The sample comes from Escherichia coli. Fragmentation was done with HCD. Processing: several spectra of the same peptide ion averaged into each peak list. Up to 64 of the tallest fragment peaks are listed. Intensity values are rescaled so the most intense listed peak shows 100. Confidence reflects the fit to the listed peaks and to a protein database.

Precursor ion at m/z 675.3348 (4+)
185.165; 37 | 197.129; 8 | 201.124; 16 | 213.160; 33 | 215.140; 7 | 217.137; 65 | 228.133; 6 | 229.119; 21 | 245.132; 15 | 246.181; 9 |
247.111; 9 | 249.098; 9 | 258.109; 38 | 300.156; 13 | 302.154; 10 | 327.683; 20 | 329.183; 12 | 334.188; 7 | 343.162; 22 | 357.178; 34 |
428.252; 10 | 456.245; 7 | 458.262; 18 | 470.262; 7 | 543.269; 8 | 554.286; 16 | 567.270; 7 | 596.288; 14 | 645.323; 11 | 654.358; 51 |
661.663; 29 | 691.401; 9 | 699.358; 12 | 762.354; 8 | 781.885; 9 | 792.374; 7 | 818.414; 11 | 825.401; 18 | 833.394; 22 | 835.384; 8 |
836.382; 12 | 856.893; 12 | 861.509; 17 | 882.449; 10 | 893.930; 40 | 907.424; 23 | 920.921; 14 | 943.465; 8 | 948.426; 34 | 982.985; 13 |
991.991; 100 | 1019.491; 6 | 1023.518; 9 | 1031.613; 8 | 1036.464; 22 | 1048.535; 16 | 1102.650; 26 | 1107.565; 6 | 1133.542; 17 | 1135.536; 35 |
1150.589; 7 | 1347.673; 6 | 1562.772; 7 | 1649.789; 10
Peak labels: y9 at 1135.536, b2 at 245.132, b3 at 302.154, y4-H2O at 470.262, a2 at 217.137
Peptide candidates:
- LMGAEVIPVHSGSATLK[Carboxymethyl]DAC[Carboxymethyl]NEALR: 60%